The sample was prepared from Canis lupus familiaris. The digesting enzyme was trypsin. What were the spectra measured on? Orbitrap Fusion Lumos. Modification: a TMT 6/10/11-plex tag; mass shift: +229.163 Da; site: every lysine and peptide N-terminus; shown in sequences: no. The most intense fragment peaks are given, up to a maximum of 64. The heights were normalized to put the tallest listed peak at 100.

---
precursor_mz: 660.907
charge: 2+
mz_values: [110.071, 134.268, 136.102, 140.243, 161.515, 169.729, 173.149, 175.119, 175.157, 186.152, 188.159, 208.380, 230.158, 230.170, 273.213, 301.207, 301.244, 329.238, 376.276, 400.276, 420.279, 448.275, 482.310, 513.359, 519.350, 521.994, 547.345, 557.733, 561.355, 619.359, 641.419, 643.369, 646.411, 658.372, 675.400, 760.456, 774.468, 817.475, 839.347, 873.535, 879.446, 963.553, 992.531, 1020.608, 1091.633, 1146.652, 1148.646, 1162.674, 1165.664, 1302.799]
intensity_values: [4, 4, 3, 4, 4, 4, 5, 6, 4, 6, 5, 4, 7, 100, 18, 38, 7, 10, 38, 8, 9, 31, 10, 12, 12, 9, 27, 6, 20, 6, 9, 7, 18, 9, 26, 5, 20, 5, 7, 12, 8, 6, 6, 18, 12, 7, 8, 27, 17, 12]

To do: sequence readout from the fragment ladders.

The precursor at m/z 660.907, charge 2+, has a neutral mass of 1319.799 Da.

y series (read from the C-terminus; start 19.018, water plus a proton):
y1 376.276: +357.258 = K(+229.16)
y3 561.355: +185.079 = maybe A + N, or G + Q; order not shown
y4 675.400: +114.045 = N
y5 774.468: +99.068 = V
y6 873.535: +99.067 = V
y7 1020.608: +147.073 = F
Intact peptide (MH+) less the final y ion: 300.20 = A with the terminal +229.16

Reading from the N-terminal end, the b series starts at a proton (1.007):
b1 301.207: +300.200 = A with the terminal +229.16
b2 448.275: +147.068 = F
b3 547.345: +99.070 = V
b4 646.411: +99.066 = V
b5 760.456: +114.045 = N
b6 817.475: +57.019 = G
Delta mass, final b ion to full peptide (MH+ minus water): 485.32 = maybe K(+229.16) + Q; order not shown

Given the precursor mass, the b ion at 817.475 and the y ion at 376.276 break bonds that are 128.06 apart: Q

Calculated mass 1319.797 Da; matched peptide AFVVNGQK.

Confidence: 99%
Fragment ions:
m/z 230.170: cleaved tag
m/z 273.213: a1
m/z 301.207: b1
m/z 376.276: y1
m/z 420.279: a2
m/z 448.275: b2
m/z 519.350: a3
m/z 547.345: b3
m/z 561.355: y3
m/z 646.411: b4
m/z 658.372: y4-NH3
m/z 675.400: y4
m/z 760.456: b5
m/z 774.468: y5
m/z 817.475: b6
m/z 873.535: y6
m/z 1020.608: y7